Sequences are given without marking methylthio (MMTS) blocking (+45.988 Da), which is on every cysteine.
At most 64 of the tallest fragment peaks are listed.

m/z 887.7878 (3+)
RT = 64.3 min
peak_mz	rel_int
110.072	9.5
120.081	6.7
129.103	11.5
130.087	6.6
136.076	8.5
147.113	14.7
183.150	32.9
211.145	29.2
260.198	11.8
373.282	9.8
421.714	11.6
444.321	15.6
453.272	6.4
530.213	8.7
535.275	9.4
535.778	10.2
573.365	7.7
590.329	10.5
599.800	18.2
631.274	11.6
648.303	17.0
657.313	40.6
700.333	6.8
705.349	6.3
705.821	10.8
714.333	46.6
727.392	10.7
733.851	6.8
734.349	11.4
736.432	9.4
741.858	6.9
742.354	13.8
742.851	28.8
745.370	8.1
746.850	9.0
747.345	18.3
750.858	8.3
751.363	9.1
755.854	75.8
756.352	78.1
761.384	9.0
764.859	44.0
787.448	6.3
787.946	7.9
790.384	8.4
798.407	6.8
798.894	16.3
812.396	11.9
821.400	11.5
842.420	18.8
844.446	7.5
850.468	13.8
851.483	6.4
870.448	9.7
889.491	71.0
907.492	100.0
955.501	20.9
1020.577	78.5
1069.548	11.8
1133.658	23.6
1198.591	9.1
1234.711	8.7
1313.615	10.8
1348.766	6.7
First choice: unassigned

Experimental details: Sample origin: Saccharomyces cerevisiae. enzyme=trypsin.